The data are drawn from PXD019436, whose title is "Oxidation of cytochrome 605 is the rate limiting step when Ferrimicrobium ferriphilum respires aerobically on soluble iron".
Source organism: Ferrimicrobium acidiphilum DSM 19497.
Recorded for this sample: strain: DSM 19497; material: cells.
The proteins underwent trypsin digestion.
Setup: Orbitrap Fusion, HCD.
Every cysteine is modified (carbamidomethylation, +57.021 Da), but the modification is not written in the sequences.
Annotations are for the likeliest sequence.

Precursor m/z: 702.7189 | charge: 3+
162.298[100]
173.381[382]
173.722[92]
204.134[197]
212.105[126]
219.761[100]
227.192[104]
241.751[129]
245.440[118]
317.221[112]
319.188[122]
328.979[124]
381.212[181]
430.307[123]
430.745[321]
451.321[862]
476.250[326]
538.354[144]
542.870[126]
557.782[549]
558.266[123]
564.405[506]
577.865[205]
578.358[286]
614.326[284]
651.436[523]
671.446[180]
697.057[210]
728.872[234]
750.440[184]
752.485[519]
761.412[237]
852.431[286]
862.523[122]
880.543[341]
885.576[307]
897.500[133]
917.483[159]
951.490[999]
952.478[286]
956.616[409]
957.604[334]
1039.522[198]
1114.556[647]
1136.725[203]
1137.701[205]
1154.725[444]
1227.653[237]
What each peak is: [(204.134, "y2"), (317.221, "y3"), (430.307, "y4"), (577.865, "y11 2+"), (671.446, "y6"), (697.057, "precursor-NH3 3+"), (885.576, "y8"), (956.616, "y9"), (1136.725, "y11-H2O"), (1137.701, "y11-NH3"), (1154.725, "y11")]
Shortlist: {"SSTQTYAVNPTATLQLLLGK": "90%"}
Modifications: none | Chemical formula: C93H156N24O31 | Precursor mass error: -0.9 ppm | Matched intensity: 20% | Protein match: Lipoprotein LprG (FEAC_11590, A0A0D8FUR9) | Protein positions: 152-171 | Species: Ferrimicrobium acidiphilum | Measured neutral mass: 2105.135 Da | Cleavage: one end was not made by the enzyme | Order not shown by the fragments: S1-N9, P10-T11, T13-L14, Q15-L16, G19-K20